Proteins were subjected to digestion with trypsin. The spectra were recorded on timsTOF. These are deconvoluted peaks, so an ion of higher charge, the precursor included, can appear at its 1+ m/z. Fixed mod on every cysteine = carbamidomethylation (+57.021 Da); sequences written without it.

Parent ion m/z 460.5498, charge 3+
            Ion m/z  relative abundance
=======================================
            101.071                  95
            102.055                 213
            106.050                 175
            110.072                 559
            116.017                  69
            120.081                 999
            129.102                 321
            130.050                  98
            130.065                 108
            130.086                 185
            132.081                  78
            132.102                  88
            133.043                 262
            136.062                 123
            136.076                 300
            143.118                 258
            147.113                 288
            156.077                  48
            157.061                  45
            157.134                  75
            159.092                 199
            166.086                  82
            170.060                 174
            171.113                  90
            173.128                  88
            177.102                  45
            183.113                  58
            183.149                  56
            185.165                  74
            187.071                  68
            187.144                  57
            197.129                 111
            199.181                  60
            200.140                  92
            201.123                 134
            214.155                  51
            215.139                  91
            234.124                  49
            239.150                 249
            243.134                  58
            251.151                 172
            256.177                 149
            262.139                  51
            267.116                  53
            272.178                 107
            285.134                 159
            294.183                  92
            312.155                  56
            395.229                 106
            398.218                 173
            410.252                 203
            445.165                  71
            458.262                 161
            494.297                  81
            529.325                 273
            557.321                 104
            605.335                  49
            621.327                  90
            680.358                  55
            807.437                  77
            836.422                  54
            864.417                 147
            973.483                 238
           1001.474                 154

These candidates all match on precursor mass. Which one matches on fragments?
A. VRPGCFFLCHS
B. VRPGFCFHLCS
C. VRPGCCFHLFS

Best fit: B
Matched b and y ions by option: 4 for A, 6 for B and 3 for C.

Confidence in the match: high
Peak assignments: {"b2-NH3²⁺": 120.081, "imm. H": 110.072, "a5": 529.325, "imm. C(cam)": 133.043, "b2-NH3": 239.150, "a8": 973.483, "b4": 410.252, "y1": 106.050, "internal FHL": 398.218, "b8": 1001.474, "b2": 256.177, "b7": 864.417, "b5": 557.321, "internal CFH": 445.165, "a7": 836.422}